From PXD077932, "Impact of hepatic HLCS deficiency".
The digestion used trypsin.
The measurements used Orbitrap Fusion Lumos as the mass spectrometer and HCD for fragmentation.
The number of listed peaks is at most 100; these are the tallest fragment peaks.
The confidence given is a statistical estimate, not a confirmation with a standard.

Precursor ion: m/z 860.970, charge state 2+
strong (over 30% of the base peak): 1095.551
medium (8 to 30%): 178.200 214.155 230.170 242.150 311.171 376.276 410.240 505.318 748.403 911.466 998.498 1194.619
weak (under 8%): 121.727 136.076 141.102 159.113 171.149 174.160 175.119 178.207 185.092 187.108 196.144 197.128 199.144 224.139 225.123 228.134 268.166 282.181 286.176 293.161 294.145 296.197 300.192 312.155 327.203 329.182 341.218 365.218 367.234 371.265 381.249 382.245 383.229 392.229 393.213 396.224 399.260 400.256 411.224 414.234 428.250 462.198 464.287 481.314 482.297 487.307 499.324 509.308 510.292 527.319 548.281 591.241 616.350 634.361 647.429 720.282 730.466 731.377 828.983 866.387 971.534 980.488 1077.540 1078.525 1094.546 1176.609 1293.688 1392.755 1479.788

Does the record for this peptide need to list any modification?
Yes, it is modified: a TMT 6/10/11-plex tag on K13.

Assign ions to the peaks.
  376.276 y(1)
  505.318 y(2)
  634.361 y(3)
  748.403 y(4)
  911.466 y(5)
  998.498 y(6)
  1095.551 y(7)
  548.281 y(7)^2
  1194.619 y(8)
  1293.688 y(9)
  1392.755 y(10)
  1479.788 y(11)
  242.150 b(2)
  329.182 b(3)
  428.250 b(4)
  527.319 b(5)
  487.307 y(2)-H2O
  616.350 y(3)-H2O
  731.377 y(4)-NH3
  980.488 y(6)-H2O
  1077.540 y(7)-H2O
  1078.525 y(7)-NH3
  1176.609 y(8)-H2O
  224.139 b(2)-H2O
  225.123 b(2)-NH3
  311.171 b(3)-H2O
  312.155 b(3)-NH3
  410.240 b(4)-H2O
  411.224 b(4)-NH3
  509.308 b(5)-H2O
  510.292 b(5)-NH3
  214.155 a(2)
  400.256 a(4)
  499.324 a(5)
  159.113 internal SV-CO
  171.149 internal VV-CO
  185.092 internal PS
  187.108 internal SV
  197.128 internal VP
  199.144 internal VV
  268.166 internal SVV-H2O
  282.181 internal LSV-H2O
  286.176 internal SVV
  296.197 internal VVP
  300.192 internal LSV
  383.229 internal VVPS
  399.260 internal LSVV
  462.198 internal PSYN
  591.241 internal PSYNE
  720.282 internal PSYNEE
  136.076 Y immonium
  230.170 whole tag

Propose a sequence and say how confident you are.
QLSVVVPSYNEEK[TMT6plex]
How sure: 0.99

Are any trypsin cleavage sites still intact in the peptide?
It has none.

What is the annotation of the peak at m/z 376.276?
mz=376.276; ion=y(1); description=the last residue (K), charge 1+

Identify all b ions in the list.
b2, b3, b4 and b5.

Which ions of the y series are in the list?
y1, y2, y3, y4, y5, y6, y7, y8, y9, y10 and y11.